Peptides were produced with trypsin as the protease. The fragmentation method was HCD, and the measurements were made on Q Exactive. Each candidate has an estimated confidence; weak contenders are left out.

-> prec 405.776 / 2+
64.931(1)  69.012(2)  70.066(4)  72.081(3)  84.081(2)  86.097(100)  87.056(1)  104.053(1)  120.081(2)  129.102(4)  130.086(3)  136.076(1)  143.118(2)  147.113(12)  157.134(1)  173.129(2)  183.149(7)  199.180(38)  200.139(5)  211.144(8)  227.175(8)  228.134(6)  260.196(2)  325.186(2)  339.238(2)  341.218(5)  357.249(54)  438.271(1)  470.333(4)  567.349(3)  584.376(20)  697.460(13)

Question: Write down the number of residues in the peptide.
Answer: Residues: 7.

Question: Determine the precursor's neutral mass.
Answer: With 1.00728 as the proton mass, (m/z − 1.00728) × 2 = 809.537 Da.

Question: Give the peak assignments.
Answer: y1+ at 147.11, y2+ at 260.20, y3+ at 357.25, y4+ at 470.33, y5+ at 584.38, y6+ at 697.46, b2+ at 227.18, b3+ at 341.22, y1-H2O+ at 129.10, y1-NH3+ at 130.09, y3-H2O+ at 339.24, y5-NH3+ at 567.35, a2+ at 199.18, internal-IP-CO at 183.15, internal-LN-CO at 200.14, internal-IP at 211.14, internal-LN at 228.13, internal-NIP at 325.19, internal-LNIP at 438.27, imm. P at 70.07, imm. K-NH3 at 84.08, imm. L/I at 86.10, imm. N at 87.06

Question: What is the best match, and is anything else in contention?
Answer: {"LLNIPIK": "high"}

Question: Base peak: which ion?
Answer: The ion imm. L/I accounts for m/z 86.097: the immonium ion of leucine or isoleucine.

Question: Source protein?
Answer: Desmoplakin (DSP, P15924), residues 975 to 981.

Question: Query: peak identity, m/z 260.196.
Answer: The m/z 260.196 peak is y2+, meaning the last 2 residues (IK), charge 1+.

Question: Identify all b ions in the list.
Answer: b2 and b3.